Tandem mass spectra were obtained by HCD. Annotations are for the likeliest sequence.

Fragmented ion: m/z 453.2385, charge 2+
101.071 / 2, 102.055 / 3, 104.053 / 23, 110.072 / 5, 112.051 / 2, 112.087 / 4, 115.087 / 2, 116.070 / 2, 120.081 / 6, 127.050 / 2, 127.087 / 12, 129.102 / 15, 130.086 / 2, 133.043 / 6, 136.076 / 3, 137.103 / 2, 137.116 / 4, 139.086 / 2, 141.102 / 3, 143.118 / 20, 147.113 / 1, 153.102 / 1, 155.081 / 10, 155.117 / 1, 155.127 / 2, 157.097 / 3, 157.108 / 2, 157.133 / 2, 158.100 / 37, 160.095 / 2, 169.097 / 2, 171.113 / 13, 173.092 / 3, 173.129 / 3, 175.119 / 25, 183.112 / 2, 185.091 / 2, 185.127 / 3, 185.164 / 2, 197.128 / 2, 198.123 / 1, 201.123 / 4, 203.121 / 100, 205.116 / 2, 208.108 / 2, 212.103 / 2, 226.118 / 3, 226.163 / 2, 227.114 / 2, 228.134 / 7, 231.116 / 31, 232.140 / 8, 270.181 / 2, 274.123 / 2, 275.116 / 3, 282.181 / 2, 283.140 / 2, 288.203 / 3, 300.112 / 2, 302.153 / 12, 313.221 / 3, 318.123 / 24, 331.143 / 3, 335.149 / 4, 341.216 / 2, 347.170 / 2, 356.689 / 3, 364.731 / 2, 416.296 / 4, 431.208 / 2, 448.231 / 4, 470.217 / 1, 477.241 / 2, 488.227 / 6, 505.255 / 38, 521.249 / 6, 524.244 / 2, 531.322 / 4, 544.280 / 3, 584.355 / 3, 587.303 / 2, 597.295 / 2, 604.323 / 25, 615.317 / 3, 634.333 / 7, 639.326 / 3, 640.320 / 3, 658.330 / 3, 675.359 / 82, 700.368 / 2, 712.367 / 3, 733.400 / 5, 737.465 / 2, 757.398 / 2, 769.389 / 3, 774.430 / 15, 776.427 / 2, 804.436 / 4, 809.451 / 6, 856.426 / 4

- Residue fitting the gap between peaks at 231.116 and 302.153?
  That is a gap of 71.037, so it matches alanine (A) (residue mass 71.037).

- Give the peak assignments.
  175.119: y1 +R; 335.149: y2 +C(cam); 448.231: y3 +I; 505.255: y4 +G; 604.323: y5 +V; 675.359: y6 +A; 774.430: y7 +V; 231.116: b2 +MV; 302.153: b3 +A; 157.108: y1-18; 318.123: y2-17; 431.208: y3-17; 488.227: y4-17; 658.330: y6-17; 757.398: y7-17; 203.121: a2; 129.102: internal VG-28; 143.118: internal VA-28; 157.097: internal VG; 171.113: internal VA; 228.134: internal AVG; 270.181: internal VAV; 274.123: internal IC(cam); 331.143: internal GIC(cam); 341.216: internal AVGI; 104.053: imm M; 112.087: imm R-17; 133.043: imm C(cam)

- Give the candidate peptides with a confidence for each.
  MVAVGIC(cam)R
Estimated confidence: near certain